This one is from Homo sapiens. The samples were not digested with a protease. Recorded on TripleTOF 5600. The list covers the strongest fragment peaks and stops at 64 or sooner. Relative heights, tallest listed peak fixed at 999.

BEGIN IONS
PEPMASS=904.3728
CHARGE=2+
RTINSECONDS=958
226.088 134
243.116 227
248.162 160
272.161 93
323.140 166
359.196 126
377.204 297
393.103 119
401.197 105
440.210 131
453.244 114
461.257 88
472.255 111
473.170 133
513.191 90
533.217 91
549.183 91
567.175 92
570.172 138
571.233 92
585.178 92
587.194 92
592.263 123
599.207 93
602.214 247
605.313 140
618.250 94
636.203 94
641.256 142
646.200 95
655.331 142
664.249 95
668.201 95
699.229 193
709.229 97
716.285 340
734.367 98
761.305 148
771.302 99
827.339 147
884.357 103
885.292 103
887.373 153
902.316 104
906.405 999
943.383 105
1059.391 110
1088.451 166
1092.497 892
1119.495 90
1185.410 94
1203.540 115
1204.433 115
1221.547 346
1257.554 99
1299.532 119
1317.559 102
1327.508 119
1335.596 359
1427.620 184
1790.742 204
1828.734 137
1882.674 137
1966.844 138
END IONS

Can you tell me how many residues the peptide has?
The peptide has 15 residues.

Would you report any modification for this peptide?
The answer is no.

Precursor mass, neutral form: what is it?
The neutral mass is 1806.731 Da, from (m/z − 1.00728) × 2.

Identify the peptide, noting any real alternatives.
DDNQNEWGDEDLETK (very high, 99%)

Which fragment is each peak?
  906.405 y8
  1092.497 y9
  1335.596 y11
  1221.547 y10
  377.204 y3
  699.229 b6-NH3
  248.162 y2
  605.313 y5
  570.172 b5-NH3
  473.170 b4
  359.196 y3-H2O
  1203.540 y10-H2O
  902.316 b7
  884.357 b7-H2O
  885.292 b7-NH3
  1317.559 y11-H2O
  734.367 y6
  1185.410 b10-H2O
  587.194 b5

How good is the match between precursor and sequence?
The error is +7.2 ppm relative to the theoretical m/z of 904.3663.

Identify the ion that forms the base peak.
The peak at m/z 906.405 comes from y8, that is, the last 8 residues (GDEDLETK), charge 1+.